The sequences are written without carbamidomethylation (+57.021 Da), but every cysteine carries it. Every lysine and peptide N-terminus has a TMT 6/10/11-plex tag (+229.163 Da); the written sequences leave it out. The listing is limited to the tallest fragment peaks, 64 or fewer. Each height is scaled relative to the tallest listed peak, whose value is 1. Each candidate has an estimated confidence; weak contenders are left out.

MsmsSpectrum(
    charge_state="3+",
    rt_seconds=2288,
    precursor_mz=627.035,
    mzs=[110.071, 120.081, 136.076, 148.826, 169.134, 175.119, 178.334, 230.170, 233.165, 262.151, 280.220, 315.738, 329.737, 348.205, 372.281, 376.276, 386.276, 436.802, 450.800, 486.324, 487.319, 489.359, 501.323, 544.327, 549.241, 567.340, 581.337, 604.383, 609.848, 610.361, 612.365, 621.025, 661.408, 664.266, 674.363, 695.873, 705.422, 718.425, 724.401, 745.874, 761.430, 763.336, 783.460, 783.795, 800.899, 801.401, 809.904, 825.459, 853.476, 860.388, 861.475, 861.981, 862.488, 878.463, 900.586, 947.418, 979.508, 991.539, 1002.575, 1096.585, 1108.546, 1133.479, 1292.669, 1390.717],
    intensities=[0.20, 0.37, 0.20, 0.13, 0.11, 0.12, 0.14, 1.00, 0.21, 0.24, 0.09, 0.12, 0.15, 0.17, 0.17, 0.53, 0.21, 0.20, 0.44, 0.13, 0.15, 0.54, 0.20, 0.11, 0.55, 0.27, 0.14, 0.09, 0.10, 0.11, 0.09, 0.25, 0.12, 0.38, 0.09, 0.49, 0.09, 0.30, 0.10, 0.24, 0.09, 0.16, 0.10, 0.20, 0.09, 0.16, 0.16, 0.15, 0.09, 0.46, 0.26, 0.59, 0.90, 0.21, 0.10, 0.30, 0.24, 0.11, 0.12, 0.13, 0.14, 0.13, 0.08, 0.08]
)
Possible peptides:
1. KALETCGGDLK (prob. 99%)
Mods: only the fixed ones
Formula: C73[13C]12H146N17[15N]3O24S
Calculated monoisotopic mass: 1878.0853 Da
Explained intensity: 37%
Bonds covered: 10 of 10
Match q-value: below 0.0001
Observed mass: 1878.083 Da
Order not shown by the fragments: none
What each peak is: 230.17 is whole tag | 329.74 is b2^2 | 376.28 is y1 | 386.28 is b3^2 | 450.80 is b4^2 | 489.36 is y2 | 501.32 is b5^2 | 581.34 is b6^2 | 604.38 is y3 | 609.85 is b7^2 | 621.03 is p-H2O^3 | 661.41 is y4 | 695.87 is b9^2 | 718.43 is y5 | 878.46 is y6 | 900.59 is b4 | 979.51 is y7 | 1108.55 is y8 | 1292.67 is y10

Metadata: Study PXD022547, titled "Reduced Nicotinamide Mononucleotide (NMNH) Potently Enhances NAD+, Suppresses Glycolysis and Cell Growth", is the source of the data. The sample was prepared from Homo sapiens. The sample was digested using trypsin. Measured on Orbitrap Fusion Lumos (HCD).